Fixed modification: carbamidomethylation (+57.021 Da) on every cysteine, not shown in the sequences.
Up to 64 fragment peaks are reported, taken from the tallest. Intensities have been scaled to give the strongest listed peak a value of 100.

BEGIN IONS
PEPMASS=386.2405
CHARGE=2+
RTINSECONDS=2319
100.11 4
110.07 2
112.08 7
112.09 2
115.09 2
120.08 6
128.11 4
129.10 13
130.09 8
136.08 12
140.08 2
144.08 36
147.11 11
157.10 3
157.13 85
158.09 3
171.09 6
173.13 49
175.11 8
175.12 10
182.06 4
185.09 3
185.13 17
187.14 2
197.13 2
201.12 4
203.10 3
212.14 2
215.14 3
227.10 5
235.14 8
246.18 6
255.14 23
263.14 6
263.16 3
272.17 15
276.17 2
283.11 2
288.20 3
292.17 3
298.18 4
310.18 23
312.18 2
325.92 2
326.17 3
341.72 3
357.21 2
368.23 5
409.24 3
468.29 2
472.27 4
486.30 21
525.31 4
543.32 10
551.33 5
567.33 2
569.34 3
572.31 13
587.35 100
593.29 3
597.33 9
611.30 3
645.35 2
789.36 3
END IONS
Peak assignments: y5 (587.35); a2 (157.13); y2-NH3 (255.14); y4 (486.30); b2 (185.13); y2 (272.17); y1 (175.12); y4-NH3(2+) (235.14); internal-TT-CO (175.11); y3-NH3 (368.23); internal-TT-H2O (185.09); y1-NH3 (158.09); y6-H2O(2+) (341.72); internal-TT (203.10); y5-H2O (569.34); internal-IT (215.14); internal-IT-CO (187.14); internal-IT-H2O (197.13); y4-H2O (468.29); immonium R-NH3 (112.09)
Rank 1: AITTLPR
Confidence in the match: strong, 90%
Elemental formula: C34H62N10O10
Precursor error: +1.8 ppm
Bond coverage: 4 of 6
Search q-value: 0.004
Residues whose order the peaks leave open: A1-I2, T4-L5

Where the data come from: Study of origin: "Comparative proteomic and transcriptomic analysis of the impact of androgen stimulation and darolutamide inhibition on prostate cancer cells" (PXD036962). Organism(s): Homo sapiens. For digestion, trypsin was used. Acquisition: HCD on Q Exactive Plus.